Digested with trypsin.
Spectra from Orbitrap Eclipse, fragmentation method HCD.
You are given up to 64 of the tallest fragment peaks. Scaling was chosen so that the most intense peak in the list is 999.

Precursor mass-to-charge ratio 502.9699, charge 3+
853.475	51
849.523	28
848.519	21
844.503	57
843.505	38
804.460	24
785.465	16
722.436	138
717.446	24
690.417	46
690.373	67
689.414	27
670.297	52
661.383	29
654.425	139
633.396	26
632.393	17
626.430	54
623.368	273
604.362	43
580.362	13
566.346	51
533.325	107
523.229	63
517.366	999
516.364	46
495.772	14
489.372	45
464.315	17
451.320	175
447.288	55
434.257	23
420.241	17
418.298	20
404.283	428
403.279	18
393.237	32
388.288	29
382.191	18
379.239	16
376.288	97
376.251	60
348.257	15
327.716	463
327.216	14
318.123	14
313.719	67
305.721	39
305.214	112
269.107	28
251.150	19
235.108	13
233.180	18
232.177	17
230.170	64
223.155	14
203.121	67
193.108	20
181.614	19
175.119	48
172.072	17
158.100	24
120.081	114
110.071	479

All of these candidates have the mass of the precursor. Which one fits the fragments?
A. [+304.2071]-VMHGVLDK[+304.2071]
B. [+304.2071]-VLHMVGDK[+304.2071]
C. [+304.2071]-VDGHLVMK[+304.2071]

B. Tally of matched b and y ions: 3 for A, 12 for B and 2 for C.

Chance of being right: 99%
Annotation: imm(H) = 110.071, LH-CO internal = 223.155, LH internal = 251.150, HM internal = 269.107, cleaved tag = 305.214, b3^2 = 327.716, a1 = 376.288, LHM internal = 382.191, b4^2 = 393.237, b1 = 404.283, y1 = 451.320, a2 = 489.372, y6^2 = 495.772, b2 = 517.366, y2 = 566.346, y3 = 623.368, a3 = 626.430, b3 = 654.425, y4 = 722.436, b4 = 785.465, y5 = 853.475